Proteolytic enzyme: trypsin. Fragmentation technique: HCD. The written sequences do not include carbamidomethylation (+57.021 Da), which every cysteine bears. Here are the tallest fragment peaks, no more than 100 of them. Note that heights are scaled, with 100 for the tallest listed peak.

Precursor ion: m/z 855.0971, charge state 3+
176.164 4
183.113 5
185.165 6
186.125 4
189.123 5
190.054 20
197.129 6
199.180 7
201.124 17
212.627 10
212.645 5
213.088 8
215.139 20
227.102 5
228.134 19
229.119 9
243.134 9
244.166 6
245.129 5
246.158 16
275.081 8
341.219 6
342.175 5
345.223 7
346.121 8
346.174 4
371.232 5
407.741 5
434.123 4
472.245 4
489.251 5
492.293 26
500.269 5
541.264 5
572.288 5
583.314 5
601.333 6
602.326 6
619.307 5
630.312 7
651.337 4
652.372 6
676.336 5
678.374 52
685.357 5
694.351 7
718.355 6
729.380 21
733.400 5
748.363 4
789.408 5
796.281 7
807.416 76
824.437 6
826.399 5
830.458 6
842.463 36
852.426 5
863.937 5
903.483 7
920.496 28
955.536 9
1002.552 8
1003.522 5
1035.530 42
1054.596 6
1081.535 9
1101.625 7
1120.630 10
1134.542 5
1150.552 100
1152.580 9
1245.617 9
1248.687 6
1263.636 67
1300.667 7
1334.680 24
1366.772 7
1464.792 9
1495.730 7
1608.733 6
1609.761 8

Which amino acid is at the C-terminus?
R = arginine.

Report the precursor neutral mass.
Applying (m/z − 1.00728) × 3 yields 2562.269 Da.

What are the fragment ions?
- 246.158: y2
- 345.223: y3
- 492.293: y4
- 678.374: y5
- 807.416: y6
- 920.496: y7
- 1035.530: y8
- 1150.552: y9
- 1263.636: y10
- 1334.680: y11
- 1608.733: y13
- 243.134: b2
- 371.232: b3
- 500.269: b4
- 729.380: b6
- 842.463: b7
- 955.536: b8
- 1300.667: b11
- 789.408: y6-H2O
- 903.483: y7-NH3
- 1245.617: y10-H2O
- 852.426: y14-H2O++
- 1152.580: y19-NH3++
- 583.314: b5-H2O
- 824.437: b7-H2O
- 215.139: a2
- 201.124: int LD-CO
- 228.134: int LN
- 229.119: int LD
- 275.081: int NC
- 341.219: int ILN
- 346.121: int NCA

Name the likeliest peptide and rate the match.
IEKETQILNCALDDIEWFVAR (0.99)

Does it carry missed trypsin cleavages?
1, namely after K3.

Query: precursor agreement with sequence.
The theoretical m/z is 855.1002, which gives an error of -3.6 ppm.

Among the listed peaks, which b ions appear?
b2, b3, b4, b6, b7, b8 and b11.